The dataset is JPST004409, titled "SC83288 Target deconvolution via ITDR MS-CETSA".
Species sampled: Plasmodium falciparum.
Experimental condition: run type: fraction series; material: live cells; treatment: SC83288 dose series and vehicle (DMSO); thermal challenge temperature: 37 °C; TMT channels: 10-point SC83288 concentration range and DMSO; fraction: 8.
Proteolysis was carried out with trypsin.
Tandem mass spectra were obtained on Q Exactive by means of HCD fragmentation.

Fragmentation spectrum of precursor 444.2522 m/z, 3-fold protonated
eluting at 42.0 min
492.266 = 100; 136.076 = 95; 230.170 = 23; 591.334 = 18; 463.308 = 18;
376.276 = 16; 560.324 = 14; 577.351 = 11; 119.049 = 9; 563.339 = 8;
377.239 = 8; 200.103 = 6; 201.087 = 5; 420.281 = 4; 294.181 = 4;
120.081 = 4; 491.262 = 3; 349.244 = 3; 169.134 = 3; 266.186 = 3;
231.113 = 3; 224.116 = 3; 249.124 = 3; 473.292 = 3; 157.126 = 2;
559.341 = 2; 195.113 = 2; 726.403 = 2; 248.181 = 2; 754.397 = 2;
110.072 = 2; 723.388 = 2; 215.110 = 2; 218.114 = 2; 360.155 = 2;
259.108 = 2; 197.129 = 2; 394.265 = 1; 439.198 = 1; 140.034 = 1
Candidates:
1. [TMT6plex]-FDVYNSK[TMT6plex] - high, 99%
Molecular formula: C56[13C]8H97N11[15N]2O17
Protein: CG4 (cg4, O15797)
Position in protein: 720-726
Measured neutral mass: 1329.735 Da
Stretches of unproven order: none
Peak identities:
ion	m/z
y1+	376.276
y2+	463.308
y3+	577.351
b1+	377.239
b2+	492.266
b3+	591.334
b4+	754.397
y3-H2O+	559.341
y3-NH3+	560.324
y4-NH3+	723.388
a1+	349.244
a3+	563.339
a4+	726.403
Imm-F	120.081
Imm-Y	136.076
tag ion	230.170